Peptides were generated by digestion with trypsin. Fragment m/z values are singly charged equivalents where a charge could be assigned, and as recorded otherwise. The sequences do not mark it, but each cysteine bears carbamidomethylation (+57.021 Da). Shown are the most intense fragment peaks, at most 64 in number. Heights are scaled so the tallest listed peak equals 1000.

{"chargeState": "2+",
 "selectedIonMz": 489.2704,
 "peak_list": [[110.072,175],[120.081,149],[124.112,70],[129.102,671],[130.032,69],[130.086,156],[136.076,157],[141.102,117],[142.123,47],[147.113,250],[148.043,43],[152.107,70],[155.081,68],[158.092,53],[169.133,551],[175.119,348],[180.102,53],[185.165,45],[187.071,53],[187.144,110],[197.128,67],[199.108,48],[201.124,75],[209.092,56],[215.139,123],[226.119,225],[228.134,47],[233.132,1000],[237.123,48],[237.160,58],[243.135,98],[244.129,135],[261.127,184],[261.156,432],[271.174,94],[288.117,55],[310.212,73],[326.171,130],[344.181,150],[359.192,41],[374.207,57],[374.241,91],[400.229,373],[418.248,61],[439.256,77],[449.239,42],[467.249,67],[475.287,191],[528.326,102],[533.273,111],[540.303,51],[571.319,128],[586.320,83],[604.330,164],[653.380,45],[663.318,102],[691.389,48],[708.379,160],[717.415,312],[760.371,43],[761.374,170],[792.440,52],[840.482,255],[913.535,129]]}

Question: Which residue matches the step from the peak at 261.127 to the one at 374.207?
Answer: Between the peaks lies a gap of 113.080, matching leucine or isoleucine (L/I), for which the residue mass is 113.084.

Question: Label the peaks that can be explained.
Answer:
m/z 129.10: y1-H2O
m/z 130.09: y1-NH3
m/z 147.11: y1
m/z 197.13: b2-CH4SO
m/z 233.13: a2
m/z 244.13: y2-NH3
m/z 261.13: b2
m/z 261.16: y2
m/z 310.21: b3-CH4SO
m/z 326.17: int LET-H2O
m/z 344.18: int LET
m/z 374.21: b3
m/z 374.24: y3
m/z 439.26: b4-CH4SO
m/z 475.29: y4
m/z 540.30: b5-CH4SO
m/z 586.32: y5-H2O
m/z 604.33: y5
m/z 717.42: y6

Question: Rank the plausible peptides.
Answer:
  M[Oxidation]ILETLNK (secure, 99%)

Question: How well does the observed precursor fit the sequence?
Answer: -0.1 ppm, based on a calculated m/z of 489.2704.